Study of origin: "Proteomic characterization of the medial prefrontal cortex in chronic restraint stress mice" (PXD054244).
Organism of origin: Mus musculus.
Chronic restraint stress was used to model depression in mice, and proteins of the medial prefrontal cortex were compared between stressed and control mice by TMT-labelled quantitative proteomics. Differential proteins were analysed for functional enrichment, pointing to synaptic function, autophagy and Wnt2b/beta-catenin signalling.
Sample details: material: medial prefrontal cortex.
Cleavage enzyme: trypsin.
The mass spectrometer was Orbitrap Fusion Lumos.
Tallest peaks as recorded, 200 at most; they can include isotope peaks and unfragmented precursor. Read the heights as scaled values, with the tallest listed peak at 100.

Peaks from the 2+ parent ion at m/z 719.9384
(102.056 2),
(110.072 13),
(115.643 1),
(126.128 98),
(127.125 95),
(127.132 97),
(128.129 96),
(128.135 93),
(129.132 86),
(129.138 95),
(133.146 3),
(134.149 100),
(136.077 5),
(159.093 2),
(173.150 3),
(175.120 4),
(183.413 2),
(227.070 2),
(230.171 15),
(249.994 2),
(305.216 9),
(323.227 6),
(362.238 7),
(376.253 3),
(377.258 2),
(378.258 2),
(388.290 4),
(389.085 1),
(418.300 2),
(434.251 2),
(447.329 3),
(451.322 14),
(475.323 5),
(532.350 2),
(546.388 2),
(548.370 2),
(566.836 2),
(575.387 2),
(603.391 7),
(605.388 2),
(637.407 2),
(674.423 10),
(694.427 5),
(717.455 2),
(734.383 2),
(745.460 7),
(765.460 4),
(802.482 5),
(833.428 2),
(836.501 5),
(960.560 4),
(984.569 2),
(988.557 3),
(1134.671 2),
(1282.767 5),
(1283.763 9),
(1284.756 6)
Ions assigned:
ion	m/z
tag reporter	134.149
tag reporter	126.128
tag reporter	127.132
tag reporter	128.129
tag reporter	129.138
tag reporter	127.125
tag reporter	128.135
tag reporter	129.132
y1	451.322
b4	674.423
tag ion	305.216
b3	603.391
b5	745.460
b1	362.238
y3	694.427
y5	836.501
b2	475.323
b6	802.482
y4	765.460
a7	960.560
tag reporter	133.146
b7	988.557
a2	447.329
a3	575.387
Imm-W	159.093
y2	637.407
ID: (tmtpro)-GLQAAGWK(tmtpro) - 0.99
Formula: C54[13C]14H109N13[15N]4O16
Monoisotopic mass: 1437.8589 Da
Mass error: +2.3 ppm
Bond coverage: 7 of 7
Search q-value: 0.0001
Protein's organism: Mus musculus
Observed mass: 1437.862 Da